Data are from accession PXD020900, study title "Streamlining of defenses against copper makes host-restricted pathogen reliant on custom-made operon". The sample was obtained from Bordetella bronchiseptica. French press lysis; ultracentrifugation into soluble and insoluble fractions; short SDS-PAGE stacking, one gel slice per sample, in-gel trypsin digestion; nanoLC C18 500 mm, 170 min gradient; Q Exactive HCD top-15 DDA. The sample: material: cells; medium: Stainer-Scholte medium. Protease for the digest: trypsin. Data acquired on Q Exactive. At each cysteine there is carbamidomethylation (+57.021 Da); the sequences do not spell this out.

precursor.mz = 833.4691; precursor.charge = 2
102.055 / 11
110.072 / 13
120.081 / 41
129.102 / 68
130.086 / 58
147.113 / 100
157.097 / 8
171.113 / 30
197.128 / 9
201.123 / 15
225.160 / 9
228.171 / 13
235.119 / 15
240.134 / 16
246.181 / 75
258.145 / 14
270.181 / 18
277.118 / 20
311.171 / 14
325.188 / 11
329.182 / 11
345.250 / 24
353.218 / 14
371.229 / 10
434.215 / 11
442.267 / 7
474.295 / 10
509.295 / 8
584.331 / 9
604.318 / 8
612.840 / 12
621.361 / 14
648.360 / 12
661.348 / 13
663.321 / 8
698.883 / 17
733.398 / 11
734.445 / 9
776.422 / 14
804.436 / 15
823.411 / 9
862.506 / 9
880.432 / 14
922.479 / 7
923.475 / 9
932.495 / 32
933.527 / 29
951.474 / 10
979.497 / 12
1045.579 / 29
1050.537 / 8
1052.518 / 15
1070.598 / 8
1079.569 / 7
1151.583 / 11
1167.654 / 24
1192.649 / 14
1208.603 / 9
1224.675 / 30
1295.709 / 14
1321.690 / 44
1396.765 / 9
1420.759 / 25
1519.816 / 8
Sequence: IGVTAGPHAQIFEVVK
Confidence in the match: 0.99
Theoretical neutral mass: 1664.9250 Da; Mass error: -0.8 ppm; Intensity explained: 81%; Species: Bordetella bronchiseptica; Residues the ladder does not order: I1-G2
Peaks accounted for: y1 at 147.113; y2 at 246.181; y3 at 345.250; y4 at 474.295; y5 at 621.361; y6 at 734.445; y7 at 862.506; y9 at 1070.598; y10 at 1167.654; y10(2+) at 584.331; y11 at 1224.675; y11(2+) at 612.840; y12 at 1295.709; y12(2+) at 648.360; y13 at 1396.765; y13(2+) at 698.883; b2 at 171.113; b3 at 270.181; b4 at 371.229; b5 at 442.267; b8 at 733.398; b9 at 804.436; b10 at 932.495; b11 at 1045.579; b12 at 1192.649; b13 at 1321.690; b13(2+) at 661.348; b14 at 1420.759; b15 at 1519.816; y1-H2O at 129.102; y1-NH3 at 130.086; y2-H2O at 228.171; b4-H2O at 353.218; internal-GV at 157.097; internal-VT at 201.123; internal-PH at 235.119; internal-GVT-H2O at 240.134; internal-GVT at 258.145; internal-FE at 277.118; internal-GVTA at 329.182; internal-PHAQ at 434.215; imm E at 102.055; imm H at 110.072; imm F at 120.081